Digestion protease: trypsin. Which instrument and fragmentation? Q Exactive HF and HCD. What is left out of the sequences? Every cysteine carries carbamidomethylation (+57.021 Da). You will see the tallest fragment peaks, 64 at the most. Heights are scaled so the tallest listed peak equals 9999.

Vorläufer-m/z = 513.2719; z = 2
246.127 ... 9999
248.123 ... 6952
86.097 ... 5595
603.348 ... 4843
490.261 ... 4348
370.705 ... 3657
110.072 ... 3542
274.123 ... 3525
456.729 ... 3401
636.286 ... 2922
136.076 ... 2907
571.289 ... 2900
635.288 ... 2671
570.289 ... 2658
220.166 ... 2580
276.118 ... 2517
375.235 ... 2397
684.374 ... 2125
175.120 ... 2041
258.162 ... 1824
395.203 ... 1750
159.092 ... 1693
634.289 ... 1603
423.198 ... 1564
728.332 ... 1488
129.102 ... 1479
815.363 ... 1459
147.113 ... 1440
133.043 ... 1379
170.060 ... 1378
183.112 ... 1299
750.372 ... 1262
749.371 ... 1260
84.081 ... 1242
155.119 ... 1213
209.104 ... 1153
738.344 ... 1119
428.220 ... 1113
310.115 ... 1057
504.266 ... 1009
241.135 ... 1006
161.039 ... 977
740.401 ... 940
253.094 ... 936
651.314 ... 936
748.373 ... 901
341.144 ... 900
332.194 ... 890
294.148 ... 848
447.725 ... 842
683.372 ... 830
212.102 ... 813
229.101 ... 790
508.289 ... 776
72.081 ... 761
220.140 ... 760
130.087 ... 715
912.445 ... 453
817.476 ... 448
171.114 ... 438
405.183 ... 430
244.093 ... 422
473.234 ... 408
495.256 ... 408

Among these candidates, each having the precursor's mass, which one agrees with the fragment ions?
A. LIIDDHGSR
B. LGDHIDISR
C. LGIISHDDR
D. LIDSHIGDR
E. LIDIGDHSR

Candidate B, LGDHIDISR.

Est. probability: 0.99
What each peak is: 86.097 = imm(L/I); 110.072 = imm(H); 171.114 = b2+; 175.120 = y1+; 212.102 = b4++; 310.115 = GDH internal; 370.705 = y6++; 375.235 = y3+; 395.203 = a4+; 405.183 = b4-H2O+; 423.198 = b4+; 428.220 = y7++; 447.725 = y8-H2O++; 456.729 = y8++; 473.234 = y4-NH3+; 490.261 = y4+; 504.266 = p-H2O++; 603.348 = y5+; 651.314 = b6+; 740.401 = y6+; 912.445 = y8+